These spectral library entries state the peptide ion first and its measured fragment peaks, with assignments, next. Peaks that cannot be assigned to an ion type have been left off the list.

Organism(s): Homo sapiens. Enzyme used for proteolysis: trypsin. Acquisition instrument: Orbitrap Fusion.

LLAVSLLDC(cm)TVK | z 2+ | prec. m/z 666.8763
129.103: 0.076 y1-H2O
130.086: 0.087 y1-NH3
173.130: 0.090 internal SL-CO
199.181: 0.831 a2
201.123: 0.124 internal SL
227.175: 1.000 b2
298.213: 0.483 b3
508.242: 0.224 y4
736.365: 0.257 y6
849.444: 0.153 y7
936.473: 0.799 y8
1035.542: 0.415 y9
1106.580: 0.589 y10
Probability: 99%

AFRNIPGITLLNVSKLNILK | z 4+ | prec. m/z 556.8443
120.081: 0.078 immonium F
129.102: 0.234 y1-H2O
130.087: 0.091 y1-NH3
147.113: 0.221 y1
155.081: 0.298 internal PG
187.144: 0.551 y3²⁺
197.128: 0.073 internal IT-H2O
200.139: 0.089 internal NI-CO
215.139: 0.376 internal IT
228.134: 0.217 internal NI
242.186: 0.054 y2-H2O
254.152: 0.098 internal GIT-H2O
260.197: 0.177 y2
268.167: 0.124 internal IPG
272.162: 0.101 internal GIT
328.225: 0.099 internal ITL
341.218: 0.079 internal LLN
350.199: 0.060 b6²⁺
356.244: 0.160 y6-NH3²⁺
369.217: 0.097 internal PGIT
375.215: 0.123 b3
378.712: 0.115 b7²⁺
454.308: 0.068 internal LNIL
461.265: 0.119 a4
482.299: 0.153 internal PGITL
487.326: 0.200 y4
489.259: 0.875 b4
514.830: 0.207 y9²⁺
541.681: 0.080 y15³⁺
571.371: 0.352 y10²⁺
574.349: 0.681 a5
595.389: 0.111 internal PGITLL
600.410: 0.189 y5
602.343: 0.873 b5
627.916: 0.129 y11²⁺
628.417: 0.130 y11²⁺+i
669.427: 0.120 y18³⁺
678.438: 0.323 y12²⁺
678.941: 0.418 y12²⁺+i
734.985: 0.070 y13²⁺
735.485: 0.088 y13²⁺+i
756.419: 1.000 b7
763.485: 0.088 y14²⁺
812.020: 0.138 y15²⁺
812.521: 0.265 y15²⁺+i
815.538: 0.542 y7
841.507: 0.182 a8
869.507: 0.182 b8
914.611: 0.235 y8
1011.629: 0.104 y9-NH3
1028.652: 0.401 y9
1141.728: 0.226 y10
Probability: 99%

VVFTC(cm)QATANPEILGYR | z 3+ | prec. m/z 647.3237
120.081: 0.319 immonium F
136.076: 0.169 immonium Y
171.149: 0.437 a2
175.120: 0.238 y1
199.144: 0.230 b2
227.102: 0.301 internal PE
395.206: 0.398 y3
424.238: 0.181 y7²⁺
424.743: 0.182 y7²⁺+i
508.289: 0.409 y4
621.375: 0.607 y5
750.424: 0.250 y6
807.371: 0.244 b7
847.470: 1.000 y7
Probability: 99%